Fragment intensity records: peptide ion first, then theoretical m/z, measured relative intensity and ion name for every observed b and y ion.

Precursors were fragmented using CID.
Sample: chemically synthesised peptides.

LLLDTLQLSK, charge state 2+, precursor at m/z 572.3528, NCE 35
[227.175, 244] b2,[234.145, 39] y2,[340.259, 61] b3,
[347.229, 60] y3,[455.286, 54] b4,[459.269, 95] y8²⁺,
[475.287, 78] y4,[515.811, 25] y9²⁺,[556.334, 46] b5,
[588.372, 62] y5,[669.418, 59] b6,[689.419, 94] y6,
[797.477, 57] b7,[804.446, 318] y7,[910.561, 71] b8,
[917.530, 999] y8,[997.593, 49] b9,[1030.614, 27] y9

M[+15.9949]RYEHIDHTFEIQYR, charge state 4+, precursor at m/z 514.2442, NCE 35
[175.119, 49] y1,[233.624, 23] y3²⁺,[234.107, 10] b3²⁺,
[245.108, 8] b5³⁺,[290.166, 78] y4²⁺,[298.628, 24] b4²⁺,
[304.144, 20] b2,[321.145, 55] b7³⁺,[338.182, 243] y2,
[365.186, 11] y8³⁺,[367.158, 341] b5²⁺,[400.514, 250] b9³⁺,
[403.528, 12] y9³⁺,[423.700, 43] b6²⁺,[428.222, 95] y6²⁺,
[449.536, 384] b10³⁺,[466.241, 672] y3,[467.207, 163] b3,
[478.745, 95] y7²⁺,[481.213, 266] b7²⁺,[486.909, 440] y11³⁺,
[492.551, 999] b11³⁺,[530.245, 141] b12³⁺,[547.275, 46] y8²⁺,
[549.743, 523] b8²⁺,[572.931, 94] b13³⁺,[579.325, 612] y4,
[584.278, 11] y13³⁺,[596.250, 223] b4,[600.267, 298] b9²⁺,
[604.788, 72] y9²⁺,[627.286, 35] b14³⁺,[636.311, 15] y14³⁺,
[661.330, 183] y10²⁺,[673.801, 61] b10²⁺,[708.367, 861] y5,
[729.860, 325] y11²⁺,[733.309, 45] b5,[738.322, 699] b11²⁺,
[794.864, 123] b12²⁺,[846.393, 28] b6,[855.436, 106] y6,
[858.894, 17] b13²⁺,[875.913, 3] y13²⁺,[940.425, 3] b14²⁺,
[956.484, 16] y7,[961.420, 50] b7,[1093.542, 2] y8,
[1098.479, 2] b8,[1199.526, 1] b9,[1208.569, 1] y9

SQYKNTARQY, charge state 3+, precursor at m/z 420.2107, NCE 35
[182.081, 35] y1,[216.098, 260] b2,[233.624, 13] y3²⁺,
[254.132, 30] b4²⁺,[269.143, 22] y4²⁺,[319.666, 39] y5²⁺,
[361.677, 119] b6²⁺,[376.688, 2] y6²⁺,[379.161, 67] b3,
[397.196, 166] b7²⁺,[440.735, 46] y7²⁺,[466.241, 218] y3,
[507.256, 18] b4,[522.267, 999] y8²⁺,[537.278, 82] y4,
[539.275, 138] b9²⁺,[586.296, 16] y9²⁺,[638.326, 8] y5,
[722.347, 12] b6,[752.369, 14] y6

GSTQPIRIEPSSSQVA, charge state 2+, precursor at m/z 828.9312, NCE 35
[374.167, 7] b4,[404.214, 11] y4,[471.220, 2] b5,
[491.246, 3] y5,[491.769, 3] b9²⁺,[584.304, 22] b6,
[642.351, 7] y12²⁺,[670.844, 14] b13²⁺,[675.331, 336] y7,
[706.381, 34] y13²⁺,[734.873, 246] b14²⁺,[740.405, 41] b7,
[756.904, 16] y14²⁺,[784.407, 999] b15²⁺,[800.420, 1] y15²⁺,
[804.373, 44] y8,[853.489, 78] b8,[917.457, 10] y9,
[982.532, 419] b9,[1073.559, 47] y10,[1079.584, 14] b10,
[1166.616, 29] b11,[1186.643, 2] y11,[1253.648, 38] b12,
[1283.695, 85] y12,[1340.680, 22] b13,[1468.739, 14] b14

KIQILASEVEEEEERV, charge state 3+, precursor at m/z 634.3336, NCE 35
[202.119, 1] y3²⁺,[242.168, 6] b4²⁺,[242.186, 6] b2,
[266.640, 2] y4²⁺,[274.187, 48] y2,[298.710, 5] b5²⁺,
[331.161, 4] y5²⁺,[334.229, 7] b6²⁺,[370.245, 15] b3,
[377.745, 9] b7²⁺,[395.682, 16] y6²⁺,[403.230, 64] y3,
[442.266, 47] b8²⁺,[460.204, 23] y7²⁺,[483.329, 45] b4,
[491.800, 152] b9²⁺,[509.738, 31] y8²⁺,[532.273, 92] y4,
[556.322, 152] b10²⁺,[574.259, 17] y9²⁺,[617.775, 43] y10²⁺,
[620.843, 78] b11²⁺,[653.294, 15] y11²⁺,[661.315, 92] y5,
[667.450, 53] b6,[685.364, 136] b12²⁺,[709.836, 8] y12²⁺,
[749.885, 117] b13²⁺,[754.482, 18] b7,[766.378, 8] y13²⁺,
[790.358, 93] y6,[814.407, 176] b14²⁺,[830.407, 7] y14²⁺,
[883.525, 115] b8,[892.457, 999] b15²⁺,[919.400, 72] y7,
[982.593, 65] b9,[1018.469, 12] y8,[1111.636, 31] b10,
[1147.511, 1] y9,[1234.543, 2] y10,[1240.678, 5] b11,
[1305.580, 1] y11,[1369.721, 1] b12,[1418.665, 1] y12,
[1627.806, 1] b14

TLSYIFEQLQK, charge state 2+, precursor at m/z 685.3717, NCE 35
[215.139, 101] b2,[275.171, 75] y2,[302.171, 56] b3,
[323.182, 1] y5²⁺,[388.255, 112] y3,[396.716, 1] y6²⁺,
[453.258, 12] y7²⁺,[465.234, 73] b4,[516.314, 216] y4,
[534.790, 16] y8²⁺,[578.306, 480] y9²⁺,[578.318, 480] b5,
[634.848, 15] y10²⁺,[645.357, 296] y5,[725.387, 79] b6,
[792.425, 999] y6,[854.429, 80] b7,[905.509, 438] y7,
[982.488, 98] b8,[1068.572, 221] y8,[1095.572, 158] b9,
[1155.604, 752] y9,[1223.631, 300] b10,[1268.688, 1] y10